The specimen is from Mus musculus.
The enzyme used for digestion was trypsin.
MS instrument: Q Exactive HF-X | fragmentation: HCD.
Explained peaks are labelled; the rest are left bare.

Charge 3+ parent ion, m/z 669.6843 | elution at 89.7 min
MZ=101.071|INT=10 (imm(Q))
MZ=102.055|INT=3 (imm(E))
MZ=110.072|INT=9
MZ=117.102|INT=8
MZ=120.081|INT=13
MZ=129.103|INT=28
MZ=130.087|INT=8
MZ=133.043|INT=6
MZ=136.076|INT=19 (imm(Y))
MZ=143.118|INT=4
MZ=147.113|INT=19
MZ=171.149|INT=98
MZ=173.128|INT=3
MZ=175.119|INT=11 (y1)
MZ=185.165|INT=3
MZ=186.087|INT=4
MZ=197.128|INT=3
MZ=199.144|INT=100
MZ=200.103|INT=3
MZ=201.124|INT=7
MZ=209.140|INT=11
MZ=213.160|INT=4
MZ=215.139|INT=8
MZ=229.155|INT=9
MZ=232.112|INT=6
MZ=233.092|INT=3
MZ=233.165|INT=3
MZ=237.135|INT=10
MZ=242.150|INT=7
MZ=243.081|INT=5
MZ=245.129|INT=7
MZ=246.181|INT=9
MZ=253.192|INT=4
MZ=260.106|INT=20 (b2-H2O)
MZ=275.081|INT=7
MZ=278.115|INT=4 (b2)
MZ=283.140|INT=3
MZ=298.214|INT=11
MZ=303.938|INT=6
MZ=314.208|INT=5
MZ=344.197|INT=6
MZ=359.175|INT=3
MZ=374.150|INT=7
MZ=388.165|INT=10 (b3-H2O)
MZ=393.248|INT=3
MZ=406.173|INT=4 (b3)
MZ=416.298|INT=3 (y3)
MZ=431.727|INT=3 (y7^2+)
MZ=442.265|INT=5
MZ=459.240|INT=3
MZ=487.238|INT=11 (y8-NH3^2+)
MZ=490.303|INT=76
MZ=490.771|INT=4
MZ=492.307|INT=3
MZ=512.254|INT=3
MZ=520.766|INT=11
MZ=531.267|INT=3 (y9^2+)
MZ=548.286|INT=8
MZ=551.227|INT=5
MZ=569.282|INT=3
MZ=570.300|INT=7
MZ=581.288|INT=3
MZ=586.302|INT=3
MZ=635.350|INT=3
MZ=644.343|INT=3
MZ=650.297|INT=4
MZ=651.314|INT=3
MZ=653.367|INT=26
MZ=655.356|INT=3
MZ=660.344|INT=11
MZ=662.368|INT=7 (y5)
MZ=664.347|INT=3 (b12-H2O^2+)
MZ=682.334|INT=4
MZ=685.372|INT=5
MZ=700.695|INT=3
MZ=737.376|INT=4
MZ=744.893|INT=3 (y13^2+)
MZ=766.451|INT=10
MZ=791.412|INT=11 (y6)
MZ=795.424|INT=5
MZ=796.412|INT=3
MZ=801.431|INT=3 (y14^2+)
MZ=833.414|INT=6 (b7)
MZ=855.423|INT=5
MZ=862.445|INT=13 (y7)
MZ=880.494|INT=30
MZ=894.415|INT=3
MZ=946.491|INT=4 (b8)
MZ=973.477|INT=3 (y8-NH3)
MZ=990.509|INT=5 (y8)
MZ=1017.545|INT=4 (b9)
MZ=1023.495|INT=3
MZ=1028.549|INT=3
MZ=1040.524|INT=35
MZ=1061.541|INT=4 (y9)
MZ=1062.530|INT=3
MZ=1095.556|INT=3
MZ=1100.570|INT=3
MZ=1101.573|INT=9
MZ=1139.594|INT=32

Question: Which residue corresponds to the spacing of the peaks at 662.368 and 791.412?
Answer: Difference 129.044, in line with glutamate (E) (residue mass 129.043).

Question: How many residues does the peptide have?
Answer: The peptide has 17 residues.

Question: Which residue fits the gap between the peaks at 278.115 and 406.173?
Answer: A gap of 128.058 fits glutamine (Q), residue mass 128.059.

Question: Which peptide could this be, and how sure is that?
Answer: YNQLKDAIAQAEMDLKR (confidence 99%)
Looks chimeric with: VVVC(+57.02)NLYPFVK/2 at m/z 669.37, with 147.11 [y1], 199.14 [b2], 246.18 [y2], 298.21 [b3], 393.25 [y3], 490.30 [y4], 653.37 [y5], 685.37 [b6], 766.45 [y6], 880.49 [y7], 1040.52 [y8], 1139.59 [y9]